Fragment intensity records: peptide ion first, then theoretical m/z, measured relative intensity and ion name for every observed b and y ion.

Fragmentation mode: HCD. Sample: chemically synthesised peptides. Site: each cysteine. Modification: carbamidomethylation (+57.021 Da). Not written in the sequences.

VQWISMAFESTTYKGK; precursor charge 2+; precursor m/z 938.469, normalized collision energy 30
147.113  2 [y1+]
204.134  14 [y2+]
228.134  100 [b2+]
332.229  5 [y3+]
414.214  81 [b3+]
495.293  5 [y4+]
527.298  12 [b4+]
596.340  10 [y5+]
784.420  18 [y7+]
816.407  5 [b7+]
824.906  40 [y14++]
865.416  11 [b15++]
888.935  4 [y15++]
913.463  15 [y8+]
1060.531  36 [y9+]
1131.568  39 [y10+]
1262.609  24 [y11+]
1349.641  79 [y12+]
1462.725  26 [y13+]
1648.804  19 [y14+]

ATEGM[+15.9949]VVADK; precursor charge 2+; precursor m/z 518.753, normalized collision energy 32
147.113  21 [y1+]
173.092  52 [b2+]
262.140  27 [y2+]
333.177  75 [y3+]
339.678  3 [y6++]
359.156  1 [b4+]
432.245  54 [y4+]
432.710  4 [y8++]
483.234  13 [y9++]
506.192  3 [b5+]
531.314  29 [y5+]
605.260  1 [b6+]
678.349  13 [y6+]
735.371  100 [y7+]
864.413  91 [y8+]
965.461  8 [y9+]

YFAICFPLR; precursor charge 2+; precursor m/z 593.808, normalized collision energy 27
175.119  2 [y1+]
311.139  41 [b2+]
346.681  4 [y5++]
382.176  32 [b3+]
385.256  10 [y3+]
403.223  4 [y6++]
438.742  2 [y7++]
495.260  3 [b4+]
512.276  5 [y8++]
532.324  16 [y4+]
692.355  56 [y5+]
805.439  35 [y6+]
876.476  100 [y7+]
1023.544  10 [y8+]

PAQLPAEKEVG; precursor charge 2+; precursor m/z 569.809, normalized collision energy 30
169.097  26 [b2+]
175.108  10 [y2+]
297.156  100 [b3+]
304.150  1 [y3+]
365.193  3 [y7++]
410.240  39 [b4+]
432.245  8 [y4+]
482.759  33 [b9++]
485.764  2 [y9++]
507.293  4 [b5+]
532.293  17 [b10++]
561.288  10 [y5+]
578.330  2 [b6+]
632.325  4 [y6+]
707.372  10 [b7+]
729.378  79 [y7+]
835.467  4 [b8+]
842.462  16 [y8+]
964.510  9 [b9+]
970.520  6 [y9+]
1041.557  7 [y10+]

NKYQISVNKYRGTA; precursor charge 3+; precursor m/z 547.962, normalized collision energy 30
136.074  9 [Imm-Y]
243.145  18 [b2+]
267.637  2 [b4++]
348.195  3 [y6++]
367.695  3 [b6++]
404.225  4 [y4+]
405.217  17 [y7++]
406.208  7 [b3+]
454.751  5 [y8++]
498.267  14 [y9++]
534.267  8 [b4+]
554.809  12 [y10++]
567.289  27 [y5+]
618.838  31 [y11++]
619.830  5 [b10++]
647.351  8 [b5+]
695.383  14 [y6+]
700.370  100 [y12++]
734.383  6 [b6+]
764.418  9 [y13++]
809.426  28 [y7+]
833.452  3 [b7+]
908.495  6 [y8+]
995.527  14 [y9+]
1108.611  7 [y10+]

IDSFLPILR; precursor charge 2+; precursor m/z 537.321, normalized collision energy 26
175.119  3 [y1+]
229.118  37 [b2+]
316.150  17 [b3+]
463.219  17 [b4+]
498.340  100 [y4+]
576.303  6 [b5+]
611.424  63 [y5+]
758.492  21 [y6+]
845.524  66 [y7+]
960.551  38 [y8+]